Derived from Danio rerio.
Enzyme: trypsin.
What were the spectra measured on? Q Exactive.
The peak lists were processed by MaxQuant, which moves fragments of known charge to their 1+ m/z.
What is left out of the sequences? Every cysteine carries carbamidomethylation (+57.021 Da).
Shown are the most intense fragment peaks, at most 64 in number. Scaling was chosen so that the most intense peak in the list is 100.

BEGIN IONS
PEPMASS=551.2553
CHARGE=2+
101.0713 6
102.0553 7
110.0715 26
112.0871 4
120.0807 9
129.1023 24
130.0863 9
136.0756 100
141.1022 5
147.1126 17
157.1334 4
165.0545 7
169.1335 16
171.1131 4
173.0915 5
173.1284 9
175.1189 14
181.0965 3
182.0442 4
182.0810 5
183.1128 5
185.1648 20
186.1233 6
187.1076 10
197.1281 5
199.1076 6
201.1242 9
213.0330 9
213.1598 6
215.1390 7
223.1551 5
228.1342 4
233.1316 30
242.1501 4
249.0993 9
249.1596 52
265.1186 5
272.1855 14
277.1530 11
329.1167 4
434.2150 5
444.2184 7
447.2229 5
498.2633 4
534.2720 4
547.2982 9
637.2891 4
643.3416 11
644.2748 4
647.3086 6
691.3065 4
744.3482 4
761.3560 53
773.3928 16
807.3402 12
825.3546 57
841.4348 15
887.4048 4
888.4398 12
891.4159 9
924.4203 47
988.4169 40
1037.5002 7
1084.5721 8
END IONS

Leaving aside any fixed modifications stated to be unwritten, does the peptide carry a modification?
The answer is yes: oxidation on M7.

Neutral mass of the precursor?
The m/z less the proton mass (1.00728), all multiplied by 2, is 1100.496 Da.

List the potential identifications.
1) IYNRPEM[+15.9949]Y	secure, 98%

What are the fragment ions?
102.0553 (Imm-E); 112.0871 (Imm-R-NH3); 136.0756 (Imm-Y); 182.0810 (y1); 249.1596 (a2); 265.1186 (y2-CH4SO); 277.1530 (b2); 329.1167 (y2); 434.2150 (int(YNR)); 547.2982 (b4); 761.3560 (y6-CH4SO); 773.3928 (b6); 807.3402 (y6-H2O); 825.3546 (y6); 924.4203 (y7-CH4SO); 988.4169 (y7)

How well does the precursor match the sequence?
The calculated m/z is 551.2553, so the error is 0.0 ppm.

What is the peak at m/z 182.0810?
m/z 182.0810 corresponds to y1, i.e. the last residue (Y), charge 1+.

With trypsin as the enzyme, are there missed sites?
Count: 0.